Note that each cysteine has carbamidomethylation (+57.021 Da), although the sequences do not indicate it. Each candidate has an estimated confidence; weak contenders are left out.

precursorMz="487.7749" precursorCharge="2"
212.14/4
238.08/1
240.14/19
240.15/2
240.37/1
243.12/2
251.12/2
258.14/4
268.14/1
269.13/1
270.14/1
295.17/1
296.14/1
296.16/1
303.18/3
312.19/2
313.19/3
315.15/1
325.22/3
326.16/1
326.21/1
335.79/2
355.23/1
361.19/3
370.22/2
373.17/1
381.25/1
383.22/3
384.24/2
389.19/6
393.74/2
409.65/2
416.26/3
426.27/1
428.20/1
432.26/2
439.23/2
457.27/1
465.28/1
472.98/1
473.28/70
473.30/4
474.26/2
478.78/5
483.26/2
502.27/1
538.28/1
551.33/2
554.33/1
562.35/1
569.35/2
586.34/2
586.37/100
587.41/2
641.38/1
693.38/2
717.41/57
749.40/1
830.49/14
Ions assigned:
* 303.18 = y2
* 416.26 = y3
* 473.28 = y4
* 586.37 = y5
* 717.41 = y6
* 830.49 = y7
* 258.14 = b3
* 389.19 = b4
* 502.27 = b5
* 569.35 = y5-NH3
* 240.14 = b3-H2O
* 361.19 = a4
* 478.78 = p-H2O²⁺
Peptide candidates:
1. GSLMLGLQR | 0.99
Modified residues: none
Molecular formula: C41H75N13O12S
Monoisotopic mass: 973.5379 Da
Intensity explained: 78%
Bonds covered: 6 of 8
Taxon: Caulobacter vibrioides

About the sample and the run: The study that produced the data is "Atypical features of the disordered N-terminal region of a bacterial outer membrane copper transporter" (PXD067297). The sample material stems from Caulobacter vibrioides NA1000. The digesting enzyme was trypsin. The mass spectrometer used for acquisition was timsTOF Pro.